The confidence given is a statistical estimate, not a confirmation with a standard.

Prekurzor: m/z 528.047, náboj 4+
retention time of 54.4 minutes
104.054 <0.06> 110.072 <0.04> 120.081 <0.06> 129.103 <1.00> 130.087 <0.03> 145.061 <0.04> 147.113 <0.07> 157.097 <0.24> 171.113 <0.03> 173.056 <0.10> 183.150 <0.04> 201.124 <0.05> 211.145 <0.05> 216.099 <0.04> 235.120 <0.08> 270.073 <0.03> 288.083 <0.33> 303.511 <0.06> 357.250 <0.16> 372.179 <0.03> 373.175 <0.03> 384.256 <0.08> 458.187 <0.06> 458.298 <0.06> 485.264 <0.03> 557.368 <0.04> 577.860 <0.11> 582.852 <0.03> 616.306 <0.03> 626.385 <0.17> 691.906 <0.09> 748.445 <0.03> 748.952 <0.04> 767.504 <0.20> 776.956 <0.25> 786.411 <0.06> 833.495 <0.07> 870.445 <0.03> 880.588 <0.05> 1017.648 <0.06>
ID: GVDGDLGIMPHHIPLVTPLK
Match confidence: 99%
Modifications: none; Molecular formula: C96H157N25O26S; Calculated mass: 2108.1452 Da; Matched intensity: 89%; Backbone bonds with an ion: 14 of 19; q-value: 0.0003; Protein match: ATP synthase epsilon chain (atpC, A0ABT6TTS1); Order taken from the database: G1-V2, D3-D5, P14-L15, P18-L19
Matched peaks:
104.054	immonium M
110.072	immonium H
129.103	a2
130.087	y1-17
145.061	internal DG-28
147.113	y1
157.097	b2
171.113	internal LG
173.056	internal DG
183.150	internal IP-28
201.124	internal VT
211.145	internal IP
235.120	internal PH
288.083	internal DGD
357.250	y3
372.179	internal PHH
384.256	y7(2+)
458.298	y4
485.264	internal PHHI
557.368	y5
577.860	y10(2+)
626.385	y11(2+)
691.906	y12(2+)
748.445	y13(2+)
748.952	y13(2+) iso1
767.504	y7
776.956	y14(2+)
833.495	y15(2+)
880.588	y8
1017.648	y9

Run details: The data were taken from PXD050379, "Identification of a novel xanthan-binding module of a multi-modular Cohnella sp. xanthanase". The origin of the sample is Cohnella sp. Culture supernatants in LDS buffer, short NuPAGE run, in-gel trypsin digestion; nanoLC C18 110 min gradient on Q Exactive HF-X, positive DDA HCD; MaxQuant LFQ. Sample details: strain: 56 VKM B-36720; genome: JAZDQE000000000; material: culture supernatant (secretome); extract: in-gel tryptic digest. Proteins were cut into peptides with trypsin. Fragmented using HCD.